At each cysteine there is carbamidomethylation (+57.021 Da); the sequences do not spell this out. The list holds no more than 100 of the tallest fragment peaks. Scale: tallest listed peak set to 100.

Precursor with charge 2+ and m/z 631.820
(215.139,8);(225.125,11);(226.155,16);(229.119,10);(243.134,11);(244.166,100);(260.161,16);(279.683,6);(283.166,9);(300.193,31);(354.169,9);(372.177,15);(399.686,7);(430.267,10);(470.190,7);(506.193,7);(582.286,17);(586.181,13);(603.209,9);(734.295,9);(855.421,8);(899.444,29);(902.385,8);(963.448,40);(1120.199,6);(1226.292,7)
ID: VK(+72.02)GDM(+15.99)DVSVPK
Posterior probability: 75%
Close rivals: other (25%)
Precursor neutral mass: 1261.625 Da
Fragment annotation: 226.155 [y2-H2O]; 244.166 [y2]; 283.166 [b2-NH3]; 300.193 [b2]; 430.267 [y4]; 582.286 [y10++]; 899.444 [y9-CH4SO]; 963.448 [y9]

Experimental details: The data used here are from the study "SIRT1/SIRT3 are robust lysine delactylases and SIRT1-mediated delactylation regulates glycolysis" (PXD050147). The specimen is from Homo sapiens. Sample conditions: strain: HepG2; material: cells; health: hepatoblastoma; genotype: wild type; extract: lysine lactylation peptide enrichment (pan anti-Kla). Digestion of the proteins employed trypsin. The instrument was Q Exactive HF, and the fragmentation method was HCD.